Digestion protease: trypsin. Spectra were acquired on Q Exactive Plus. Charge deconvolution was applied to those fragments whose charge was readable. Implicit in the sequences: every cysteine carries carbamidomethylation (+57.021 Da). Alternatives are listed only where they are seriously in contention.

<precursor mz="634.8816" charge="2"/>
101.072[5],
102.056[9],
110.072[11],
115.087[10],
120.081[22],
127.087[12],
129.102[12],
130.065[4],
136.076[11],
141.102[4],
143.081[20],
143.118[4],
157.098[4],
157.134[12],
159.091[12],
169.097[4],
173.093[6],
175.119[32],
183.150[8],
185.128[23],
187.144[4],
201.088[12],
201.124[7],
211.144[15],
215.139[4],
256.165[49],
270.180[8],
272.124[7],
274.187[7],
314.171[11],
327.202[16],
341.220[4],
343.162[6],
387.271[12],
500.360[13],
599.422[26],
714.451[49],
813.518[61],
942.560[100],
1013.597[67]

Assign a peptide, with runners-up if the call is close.
AALAEVDVLLVR (prob. 99%)

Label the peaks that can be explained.
942.56: y8, 1013.60: y9, 813.52: y7, 714.45: y6, 256.17: b3, 175.12: y1, 599.42: y5, 185.13: internal AL, 143.08: b2, 327.20: b4, 157.13: internal AL-CO, 201.09: internal AE, 387.27: y3, 314.17: internal LAE, 115.09: a2, 102.06: imm E, 274.19: y2, 173.09: internal AE-CO

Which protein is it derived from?
Erythronate-4-phosphate dehydrogenase (pdxB, Q9I3W9), residues 33 to 44.

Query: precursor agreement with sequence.
Expected m/z 634.8823; deviation -1.1 ppm.